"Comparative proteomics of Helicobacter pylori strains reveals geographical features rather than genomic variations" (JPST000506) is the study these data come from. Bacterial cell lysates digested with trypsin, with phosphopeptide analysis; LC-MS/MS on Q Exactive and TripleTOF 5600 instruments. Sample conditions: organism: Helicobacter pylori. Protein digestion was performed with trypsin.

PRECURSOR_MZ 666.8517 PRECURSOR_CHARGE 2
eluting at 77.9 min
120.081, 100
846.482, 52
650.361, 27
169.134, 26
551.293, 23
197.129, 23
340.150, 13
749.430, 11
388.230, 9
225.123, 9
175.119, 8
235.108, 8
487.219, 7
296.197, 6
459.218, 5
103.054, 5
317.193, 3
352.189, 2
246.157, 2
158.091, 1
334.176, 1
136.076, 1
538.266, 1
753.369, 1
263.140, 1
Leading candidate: (-17.03)-QLDFPVVYAAAR
ID confidence: secure, 99%
Chemical formula: C63H93N15O17; Calculated mass: 1331.6874 Da; Error: +1.1 ppm; Backbone bonds with an ion: 10 of 11; Source protein: Large ribosomal subunit assembly factor BipA (bipA, O25225)
Annotation: 120.081 immonium F; 136.076 immonium Y; 158.091 y1-NH3+; 175.119 y1+; 197.129 a2+; 225.123 b2+; 235.108 internal YA; 246.157 y2+; 263.140 internal VY; 296.197 internal PVV; 317.193 y3+; 334.176 internal VYA; 340.150 b3+; 388.230 y4+; 459.218 a4+; 487.219 b4+; 551.293 y5+; 650.361 y6+; 749.430 y7+; 846.482 y8+